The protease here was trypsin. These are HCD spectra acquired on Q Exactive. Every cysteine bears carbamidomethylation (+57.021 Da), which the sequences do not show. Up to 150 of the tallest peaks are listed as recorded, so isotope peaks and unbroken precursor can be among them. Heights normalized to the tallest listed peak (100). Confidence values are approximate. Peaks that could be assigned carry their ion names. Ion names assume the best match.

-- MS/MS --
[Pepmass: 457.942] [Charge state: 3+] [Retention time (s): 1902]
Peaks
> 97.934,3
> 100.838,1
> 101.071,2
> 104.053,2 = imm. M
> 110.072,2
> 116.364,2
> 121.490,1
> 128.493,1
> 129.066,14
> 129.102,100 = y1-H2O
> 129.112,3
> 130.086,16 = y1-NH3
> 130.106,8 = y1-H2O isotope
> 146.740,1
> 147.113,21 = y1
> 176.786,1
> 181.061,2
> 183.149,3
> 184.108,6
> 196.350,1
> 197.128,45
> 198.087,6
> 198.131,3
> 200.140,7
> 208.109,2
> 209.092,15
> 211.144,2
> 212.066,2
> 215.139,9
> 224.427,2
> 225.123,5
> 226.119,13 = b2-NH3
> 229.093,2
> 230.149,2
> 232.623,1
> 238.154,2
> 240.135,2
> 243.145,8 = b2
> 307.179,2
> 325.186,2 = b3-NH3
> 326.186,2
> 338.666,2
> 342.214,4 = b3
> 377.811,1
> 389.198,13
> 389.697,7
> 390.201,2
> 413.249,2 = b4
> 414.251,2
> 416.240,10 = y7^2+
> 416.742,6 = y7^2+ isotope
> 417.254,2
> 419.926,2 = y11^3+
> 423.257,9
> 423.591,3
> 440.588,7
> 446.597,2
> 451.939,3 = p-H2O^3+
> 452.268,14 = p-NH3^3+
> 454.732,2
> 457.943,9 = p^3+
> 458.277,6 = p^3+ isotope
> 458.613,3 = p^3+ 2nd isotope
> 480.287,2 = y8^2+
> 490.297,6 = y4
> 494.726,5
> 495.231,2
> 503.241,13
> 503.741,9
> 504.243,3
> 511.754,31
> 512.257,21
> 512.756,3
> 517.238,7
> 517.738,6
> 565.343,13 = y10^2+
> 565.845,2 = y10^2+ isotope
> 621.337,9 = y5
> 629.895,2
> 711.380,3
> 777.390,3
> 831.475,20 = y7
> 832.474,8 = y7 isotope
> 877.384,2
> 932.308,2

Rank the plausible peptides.
#1 NKVAKPLMNTKK (almost certain, 99%)